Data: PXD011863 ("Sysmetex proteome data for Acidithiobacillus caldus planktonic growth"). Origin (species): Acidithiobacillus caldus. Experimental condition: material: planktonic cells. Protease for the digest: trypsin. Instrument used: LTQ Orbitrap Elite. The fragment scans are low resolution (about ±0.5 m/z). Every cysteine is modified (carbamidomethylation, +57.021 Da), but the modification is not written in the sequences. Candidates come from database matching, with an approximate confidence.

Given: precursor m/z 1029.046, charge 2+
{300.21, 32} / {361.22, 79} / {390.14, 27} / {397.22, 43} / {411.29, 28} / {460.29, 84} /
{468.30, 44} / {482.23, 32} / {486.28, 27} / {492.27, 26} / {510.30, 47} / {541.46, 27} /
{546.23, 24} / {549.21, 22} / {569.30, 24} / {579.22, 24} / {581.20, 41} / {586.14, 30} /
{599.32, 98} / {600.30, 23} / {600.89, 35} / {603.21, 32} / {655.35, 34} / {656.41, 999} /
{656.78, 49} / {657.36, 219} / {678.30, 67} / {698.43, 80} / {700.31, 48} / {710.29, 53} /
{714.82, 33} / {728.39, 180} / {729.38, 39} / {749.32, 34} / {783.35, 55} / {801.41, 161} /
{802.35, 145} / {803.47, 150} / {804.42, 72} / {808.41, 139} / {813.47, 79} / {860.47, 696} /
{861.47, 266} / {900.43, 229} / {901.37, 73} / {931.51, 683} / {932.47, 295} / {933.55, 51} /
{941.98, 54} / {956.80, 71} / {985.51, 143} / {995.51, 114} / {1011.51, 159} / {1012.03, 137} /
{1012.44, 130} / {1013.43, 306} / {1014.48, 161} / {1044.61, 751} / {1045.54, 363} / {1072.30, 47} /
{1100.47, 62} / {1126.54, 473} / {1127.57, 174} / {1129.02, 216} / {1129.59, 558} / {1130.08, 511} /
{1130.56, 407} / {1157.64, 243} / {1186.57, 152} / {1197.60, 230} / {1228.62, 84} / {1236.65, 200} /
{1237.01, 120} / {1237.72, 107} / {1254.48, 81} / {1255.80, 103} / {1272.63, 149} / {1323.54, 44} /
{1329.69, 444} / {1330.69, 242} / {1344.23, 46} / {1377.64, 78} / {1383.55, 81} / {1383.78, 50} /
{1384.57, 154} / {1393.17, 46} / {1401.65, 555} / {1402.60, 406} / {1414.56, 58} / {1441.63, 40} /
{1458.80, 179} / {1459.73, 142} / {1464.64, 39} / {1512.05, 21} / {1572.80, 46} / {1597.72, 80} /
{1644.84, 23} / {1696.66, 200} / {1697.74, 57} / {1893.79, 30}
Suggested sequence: GVEEALEN(deam)GIIAGFPVVDVK
Probability correct: 0.90
Competing matches: GVEEALEGN(deam)IIAGFPVVDVK (prob. 0.05)
Chemical formula: C93H149N21O31 | Bond coverage: 11 of 19 | Organism: Acidithiobacillus caldus
Peak identities for the first candidate:
mz,ion
361.22,y3
460.29,y4
656.41,y6
803.47,y7
860.47,y8
931.51,y9
1044.61,y10
1157.64,y11
1329.69,y13
1458.80,y14
486.28,b5
599.32,b6
728.39,b7
900.43,b9
1013.43,b10
1126.54,b11
1197.60,b12
1254.48,b13
1401.65,b14
1597.72,b16
941.98,y18-H2O 2+
397.22,b4-H2O
468.30,b5-H2O
581.20,b6-H2O
710.29,b7-H2O
995.51,b10-H2O
1236.65,b13-H2O
1383.78,b14-H2O
1384.57,b14-NH3
700.31,a7
985.51,a10
600.30,b6 13C
729.38,b7 13C
804.42,y7 13C
861.47,y8 13C
901.37,b9 13C
932.47,y9 13C
1014.48,b10 13C
1045.54,y10 13C
1127.57,b11 13C
1330.69,y13 13C
1402.60,b14 13C
1459.73,y14 13C